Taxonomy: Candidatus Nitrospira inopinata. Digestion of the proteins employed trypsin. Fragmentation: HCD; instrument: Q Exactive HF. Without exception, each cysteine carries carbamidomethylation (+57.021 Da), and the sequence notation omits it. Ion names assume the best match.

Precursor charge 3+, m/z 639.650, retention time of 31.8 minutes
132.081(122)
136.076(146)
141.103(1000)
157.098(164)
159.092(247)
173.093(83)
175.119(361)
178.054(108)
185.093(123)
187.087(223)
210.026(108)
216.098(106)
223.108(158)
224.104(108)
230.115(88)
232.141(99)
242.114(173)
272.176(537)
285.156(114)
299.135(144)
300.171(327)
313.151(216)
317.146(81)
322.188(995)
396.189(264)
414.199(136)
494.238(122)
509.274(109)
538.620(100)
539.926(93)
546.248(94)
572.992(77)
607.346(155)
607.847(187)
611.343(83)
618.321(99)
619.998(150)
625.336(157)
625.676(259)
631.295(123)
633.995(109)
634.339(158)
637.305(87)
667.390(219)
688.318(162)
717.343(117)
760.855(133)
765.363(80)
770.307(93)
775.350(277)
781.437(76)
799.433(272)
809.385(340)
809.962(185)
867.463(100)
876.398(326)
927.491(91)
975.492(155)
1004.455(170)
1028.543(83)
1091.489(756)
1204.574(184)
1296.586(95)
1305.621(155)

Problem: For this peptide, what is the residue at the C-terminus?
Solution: Arginine, symbol R.

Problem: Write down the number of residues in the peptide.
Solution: 18 amino acid residues.

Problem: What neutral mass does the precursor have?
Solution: Neutral mass: 1915.928 Da; formula: (m/z − 1.00728) × 3.

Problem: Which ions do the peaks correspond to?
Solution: int PS-CO at 157.098, Imm-W at 159.092, int AT at 173.093, y(1) at 175.119, int PS at 185.093, int SQ at 216.098, int PSG-H2O at 224.104, int QT at 230.115, int PSG at 242.114, a(2) at 272.176, int SQT-H2O at 299.135, b(2) at 300.171, int PSGA at 313.151, int SQT at 317.146, y(2) at 322.188, int PSGAT at 414.199, y(4) at 494.238, y(16)³⁺ at 539.926, y(10)²⁺ at 546.248, y(5) at 631.295, y(6) at 688.318, y(14)²⁺ at 717.343, y(15)²⁺ at 760.855, y(7) at 775.350, y(16)²⁺ at 809.385, y(8) at 876.398, y(9) at 1004.455, y(10) at 1091.489, y(11) at 1204.574, y(12) at 1305.621

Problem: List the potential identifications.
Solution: IWPSGATISQTSGHGDFR
Conf.: firm, 99%